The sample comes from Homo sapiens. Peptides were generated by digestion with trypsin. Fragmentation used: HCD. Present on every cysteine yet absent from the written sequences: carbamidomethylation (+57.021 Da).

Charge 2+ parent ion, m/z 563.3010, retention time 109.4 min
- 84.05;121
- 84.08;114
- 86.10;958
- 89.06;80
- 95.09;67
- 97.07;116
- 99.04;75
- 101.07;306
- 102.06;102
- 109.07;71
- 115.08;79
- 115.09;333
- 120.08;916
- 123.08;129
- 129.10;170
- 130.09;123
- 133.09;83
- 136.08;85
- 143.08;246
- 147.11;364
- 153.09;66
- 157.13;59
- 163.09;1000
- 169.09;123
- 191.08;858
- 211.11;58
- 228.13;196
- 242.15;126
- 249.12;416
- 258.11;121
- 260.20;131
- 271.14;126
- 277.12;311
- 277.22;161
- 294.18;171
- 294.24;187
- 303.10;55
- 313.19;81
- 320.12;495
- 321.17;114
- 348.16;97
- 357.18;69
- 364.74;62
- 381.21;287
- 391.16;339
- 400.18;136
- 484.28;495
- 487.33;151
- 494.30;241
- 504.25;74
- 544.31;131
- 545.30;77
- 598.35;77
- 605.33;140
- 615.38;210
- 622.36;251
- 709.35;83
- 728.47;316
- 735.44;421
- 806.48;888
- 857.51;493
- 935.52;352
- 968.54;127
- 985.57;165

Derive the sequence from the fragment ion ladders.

The precursor at m/z 563.3010, charge 2+, has a neutral mass of 1124.587 Da.

y ions read from the C-terminal end; the starting point is water plus a proton (19.018):
y1 147.11: +128.09 = K
y2 294.18: +147.07 = F
y3 381.21: +87.03 = S
y4 494.30: +113.09 = L/I
y5 622.36: +128.06 = Q
y6 735.44: +113.08 = L/I
y7 806.48: +71.04 = A
y8 935.52: +129.04 = E
From: last y ion; to: whole peptide (MH+); difference: 190.07 = F with the terminal +43.01

b ions: N-terminus first, starting mass one proton (1.007):
b1 191.08: +190.07 = F with the terminal +43.01
b2 320.12: +129.04 = E
b3 391.16: +71.04 = A
b4 504.25: +113.09 = L/I

The matched peptide is (carb)-FEALQLSFK, calculated mass 1124.587 Da. The ladders do not distinguish L from I.

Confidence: very high, 99%
Assignments:
84.05,imm(E-H2O)
84.08,imm(K-NH3)
86.10,imm(L/I)
101.07,imm(Q)
102.06,imm(E)
120.08,imm(F)
129.10,y1-H2O
130.09,y1-NH3
147.11,y1
163.09,a1
191.08,b1
242.15,int. LQ
294.18,y2
313.19,int. ALQ
320.12,b2
381.21,y3
391.16,b3
494.30,y4
504.25,b4
605.33,y5-NH3
622.36,y5
735.44,y6
806.48,y7
935.52,y8